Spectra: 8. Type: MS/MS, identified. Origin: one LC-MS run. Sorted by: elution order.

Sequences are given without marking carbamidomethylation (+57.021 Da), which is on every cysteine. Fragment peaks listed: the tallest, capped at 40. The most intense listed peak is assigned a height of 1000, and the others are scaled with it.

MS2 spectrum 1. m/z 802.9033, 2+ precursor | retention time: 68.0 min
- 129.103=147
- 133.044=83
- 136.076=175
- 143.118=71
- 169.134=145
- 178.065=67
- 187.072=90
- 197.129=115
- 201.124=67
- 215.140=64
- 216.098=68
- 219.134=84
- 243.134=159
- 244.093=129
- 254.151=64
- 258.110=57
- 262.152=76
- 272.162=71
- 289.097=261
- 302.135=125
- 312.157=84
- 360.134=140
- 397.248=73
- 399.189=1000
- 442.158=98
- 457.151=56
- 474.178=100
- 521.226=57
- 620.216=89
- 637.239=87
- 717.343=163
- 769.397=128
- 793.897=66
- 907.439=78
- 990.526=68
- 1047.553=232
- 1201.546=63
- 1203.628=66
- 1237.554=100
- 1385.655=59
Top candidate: QSGEGVGPQEYNVIK - high, 90%
Elemental formula: C69H109N19O25
Precursor mass error: +4.9 ppm
Protein: leucine--tRNA ligase (NEMVEDRAFT_v1g107058, A7S766)
Residues: 112-126
Taxon: Nematostella vectensis
Fragment matches: 990.526 [y8] | 1047.553 [y9] | 1203.628 [y11] | 216.098 [b2] | 129.103 [y1-H2O] | 442.158 [b5-NH3] | 793.897 [prec-H2O^2] | 136.076 [imm Y]

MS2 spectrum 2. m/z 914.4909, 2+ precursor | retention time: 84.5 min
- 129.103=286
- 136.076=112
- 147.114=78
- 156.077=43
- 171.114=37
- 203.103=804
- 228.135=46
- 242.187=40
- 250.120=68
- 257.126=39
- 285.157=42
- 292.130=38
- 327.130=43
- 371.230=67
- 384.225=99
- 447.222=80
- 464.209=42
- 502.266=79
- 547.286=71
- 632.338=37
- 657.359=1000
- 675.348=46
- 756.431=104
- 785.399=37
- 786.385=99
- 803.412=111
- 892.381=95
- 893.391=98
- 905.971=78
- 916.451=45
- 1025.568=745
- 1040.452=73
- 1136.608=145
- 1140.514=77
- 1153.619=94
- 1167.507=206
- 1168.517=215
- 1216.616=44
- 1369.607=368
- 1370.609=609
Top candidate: VGINYQQPTAVPGGDLAK - high, 90%
Elemental formula: C81H130N22O26
Precursor mass error: +8.0 ppm
Protein: Tubulin alpha chain (NEMVEDRAFT_v1g234521, A7RUX0)
Residues: 318-335
Taxon: Nematostella vectensis
Fragment matches: 147.114 [y1] | 657.359 [y7] | 756.431 [y8] | 1025.568 [y11] | 1153.619 [y12] | 384.225 [b4] | 547.286 [b5] | 675.348 [b6] | 803.412 [b7] | 1136.608 [y12-NH3] | 632.338 [y13-H2O^2] | 785.399 [b7-H2O] | 786.385 [b7-NH3] | 129.103 [a2] | 242.187 [a3] | 905.971 [prec-NH3^2] | 171.114 [int GI] | 228.135 [int IN] | 257.126 [int QQ] | 285.157 [int GIN] | 292.130 [int YQ] | 327.130 [int PGGD] | 136.076 [imm Y]

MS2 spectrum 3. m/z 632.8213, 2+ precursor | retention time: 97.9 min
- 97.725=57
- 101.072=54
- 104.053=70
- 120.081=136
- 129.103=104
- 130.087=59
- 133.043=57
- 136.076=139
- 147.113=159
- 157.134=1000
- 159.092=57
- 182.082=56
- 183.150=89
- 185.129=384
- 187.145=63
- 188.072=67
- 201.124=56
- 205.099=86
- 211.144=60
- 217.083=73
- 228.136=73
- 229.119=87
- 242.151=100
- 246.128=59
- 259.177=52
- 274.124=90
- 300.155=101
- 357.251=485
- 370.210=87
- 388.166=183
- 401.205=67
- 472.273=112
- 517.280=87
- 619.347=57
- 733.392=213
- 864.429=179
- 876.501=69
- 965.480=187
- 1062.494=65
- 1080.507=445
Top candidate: ALDTMNFDPIK - very high, 99%
Elemental formula: C56H89N13O18S
Precursor mass error: +8.8 ppm
Protein: Polyadenylate-binding protein (NEMVEDRAFT_v1g230864, A7SSV8)
Residues: 70-80
Taxon: Nematostella vectensis
Fragment matches: 147.113 [y1] | 357.251 [y3] | 472.273 [y4] | 619.347 [y5] | 733.392 [y6] | 864.429 [y7] | 965.480 [y8] | 1080.507 [y9] | 185.129 [b2] | 300.155 [b3] | 401.205 [b4] | 129.103 [y1-H2O] | 130.087 [y1-NH3] | 1062.494 [y9-H2O] | 157.134 [a2] | 183.150 [int PI-CO] | 201.124 [int LD-CO] | 211.144 [int PI] | 217.083 [int DT] | 229.119 [int LD] | 104.053 [imm M] | 120.081 [imm F]

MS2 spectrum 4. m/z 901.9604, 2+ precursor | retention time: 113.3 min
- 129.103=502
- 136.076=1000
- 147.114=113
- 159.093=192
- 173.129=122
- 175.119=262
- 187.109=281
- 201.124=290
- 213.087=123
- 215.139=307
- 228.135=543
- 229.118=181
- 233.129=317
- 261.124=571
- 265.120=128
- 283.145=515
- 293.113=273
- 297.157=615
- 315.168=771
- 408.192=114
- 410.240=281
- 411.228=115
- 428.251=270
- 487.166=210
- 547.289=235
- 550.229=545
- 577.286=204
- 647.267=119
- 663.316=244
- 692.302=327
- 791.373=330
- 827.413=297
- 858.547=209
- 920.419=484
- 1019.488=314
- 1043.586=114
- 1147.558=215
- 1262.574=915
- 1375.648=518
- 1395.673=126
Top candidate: INSLIDQVEQLGCEGK - very high, 99%
Elemental formula: C75H127N21O28S
Precursor mass error: +10.1 ppm
Protein: Luc7-like protein 3 (NEMVEDRAFT_v1g137810, A7SYE8)
Residues: 128-143
Taxon: Nematostella vectensis
Fragment matches: 147.114 [y1] | 550.229 [y5] | 663.316 [y6] | 791.373 [y7] | 920.419 [y8] | 1019.488 [y9] | 1262.574 [y11] | 1375.648 [y12] | 228.135 [b2] | 315.168 [b3] | 428.251 [b4] | 129.103 [y1-H2O] | 187.109 [y2-NH3] | 297.157 [b3-H2O] | 410.240 [b4-H2O] | 411.228 [b4-NH3] | 173.129 [int SL-CO] | 201.124 [int SL] | 229.118 [int ID]

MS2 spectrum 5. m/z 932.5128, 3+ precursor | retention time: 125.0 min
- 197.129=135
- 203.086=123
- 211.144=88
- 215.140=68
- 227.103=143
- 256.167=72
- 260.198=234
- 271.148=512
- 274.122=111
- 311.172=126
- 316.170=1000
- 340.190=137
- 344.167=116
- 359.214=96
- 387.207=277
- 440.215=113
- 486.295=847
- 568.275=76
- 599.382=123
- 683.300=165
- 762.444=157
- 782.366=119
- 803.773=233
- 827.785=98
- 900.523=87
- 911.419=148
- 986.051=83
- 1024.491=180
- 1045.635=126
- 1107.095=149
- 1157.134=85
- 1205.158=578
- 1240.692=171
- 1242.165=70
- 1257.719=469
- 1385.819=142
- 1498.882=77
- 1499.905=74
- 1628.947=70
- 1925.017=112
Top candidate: ALMAPVNEQDVEIKPDGLIYLPEIK - high, 90%
Elemental formula: C127H207N29O39S
Precursor mass error: +12.1 ppm
Protein: Uncharacterized protein (NEMVEDRAFT_v1g248027, A7SXZ9)
Residues: 87-111
Taxon: Nematostella vectensis
Fragment matches: 260.198 [y2] | 486.295 [y4] | 599.382 [y5] | 762.444 [y6] | 1045.635 [y9] | 1257.719 [y11] | 1385.819 [y12] | 1498.882 [y13] | 1107.095 [y19^2] | 1205.158 [y21^2] | 316.170 [b3] | 387.207 [b4] | 359.214 [a4] | 197.129 [int PV] | 203.086 [int MA] | 211.144 [int LP] | 227.103 [int PE] | 311.172 [int PVN] | 340.190 [int LPE] | 440.215 [int PVNE] | 568.275 [int PVNEQ] | 683.300 [int PVNEQD]

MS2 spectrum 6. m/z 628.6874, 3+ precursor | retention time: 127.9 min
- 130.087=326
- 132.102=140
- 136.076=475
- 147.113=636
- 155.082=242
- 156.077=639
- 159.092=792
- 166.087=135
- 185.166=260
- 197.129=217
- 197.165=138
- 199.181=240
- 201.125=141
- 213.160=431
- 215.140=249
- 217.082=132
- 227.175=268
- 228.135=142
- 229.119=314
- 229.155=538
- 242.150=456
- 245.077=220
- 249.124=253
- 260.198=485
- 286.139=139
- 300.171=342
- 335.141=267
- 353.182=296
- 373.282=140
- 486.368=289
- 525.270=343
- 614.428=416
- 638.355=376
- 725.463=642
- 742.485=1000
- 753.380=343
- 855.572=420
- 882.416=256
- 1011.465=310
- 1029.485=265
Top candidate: EDGKLLDEEIQQLLLK - very high, 99%
Elemental formula: C83H142N20O29
Precursor mass error: +8.1 ppm
Protein: Protein MIS12 homolog (NEMVEDRAFT_v1g246128, A7SM34)
Residues: 116-131
Taxon: Nematostella vectensis
Fragment matches: 147.113 [y1] | 260.198 [y2] | 373.282 [y3] | 486.368 [y4] | 614.428 [y5] | 742.485 [y6] | 855.572 [y7] | 245.077 [b2] | 1029.485 [b9] | 130.087 [y1-NH3] | 725.463 [y6-NH3] | 525.270 [b5-H2O] | 638.355 [b6-H2O] | 753.380 [b7-H2O] | 882.416 [b8-H2O] | 1011.465 [b9-H2O] | 217.082 [a2] | 199.181 [int LL-CO] | 201.125 [int LD-CO] | 227.175 [int LL] | 229.119 [int LD] | 242.150 [int IQ]

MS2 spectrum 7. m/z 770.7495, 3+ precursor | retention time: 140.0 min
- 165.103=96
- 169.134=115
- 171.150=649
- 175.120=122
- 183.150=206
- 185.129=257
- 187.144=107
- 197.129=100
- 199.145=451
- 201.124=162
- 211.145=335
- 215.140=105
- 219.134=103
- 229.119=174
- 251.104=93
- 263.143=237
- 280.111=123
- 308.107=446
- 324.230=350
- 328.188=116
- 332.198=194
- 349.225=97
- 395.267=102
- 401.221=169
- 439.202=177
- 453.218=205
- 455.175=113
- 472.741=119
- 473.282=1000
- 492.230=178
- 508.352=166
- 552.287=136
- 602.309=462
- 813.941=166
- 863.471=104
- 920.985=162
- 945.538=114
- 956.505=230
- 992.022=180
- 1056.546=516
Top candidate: VVEAADVILEVLDARDPIGCR - high, 90%
Elemental formula: C99H168N28O33S
Precursor mass error: +9.4 ppm
Fragment matches: 175.120 [y1] | 602.309 [y5] | 472.741 [y8^2] | 813.941 [y14^2] | 863.471 [y15^2] | 920.985 [y16^2] | 956.505 [y17^2] | 992.022 [y18^2] | 1056.546 [y19^2] | 199.145 [b2] | 328.188 [b3] | 171.150 [a2]

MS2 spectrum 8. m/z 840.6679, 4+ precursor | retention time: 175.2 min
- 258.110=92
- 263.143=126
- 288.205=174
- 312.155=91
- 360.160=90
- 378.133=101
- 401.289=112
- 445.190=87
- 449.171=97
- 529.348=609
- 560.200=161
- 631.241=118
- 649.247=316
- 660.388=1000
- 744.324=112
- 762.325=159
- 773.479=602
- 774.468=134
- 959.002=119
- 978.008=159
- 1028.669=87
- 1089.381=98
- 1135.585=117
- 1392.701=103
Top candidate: EAFDDAISELDSLQEESYKDSTLIMQLLR - high, 90%
Elemental formula: C145H231N35O54S
Precursor mass error: +8.9 ppm
Protein: 14-3-3 domain-containing protein (NEMVEDRAFT_v1g104509, A7S4S2)
Residues: 197-225
Taxon: Nematostella vectensis
Fragment matches: 288.205 [y2] | 401.289 [y3] | 529.348 [y4] | 660.388 [y5] | 773.479 [y6] | 649.247 [b6] | 762.325 [b7] | 560.200 [b5-H2O] | 631.241 [b6-H2O] | 744.324 [b7-H2O] | 258.110 [int QE] | 378.133 [int FDD] | 449.171 [int AFDD]

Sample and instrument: This sample is of Nematostella vectensis origin. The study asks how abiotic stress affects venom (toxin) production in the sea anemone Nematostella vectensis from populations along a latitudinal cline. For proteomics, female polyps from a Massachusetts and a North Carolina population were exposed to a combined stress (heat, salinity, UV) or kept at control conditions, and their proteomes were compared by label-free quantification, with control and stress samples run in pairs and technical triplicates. Recorded for this sample: material: whole polyps (3 females pooled); strain: North Carolina population; treatment: control (20 °C, normal conditions). The enzyme used for digestion was trypsin. Instrument = Q Exactive; fragmentation = HCD.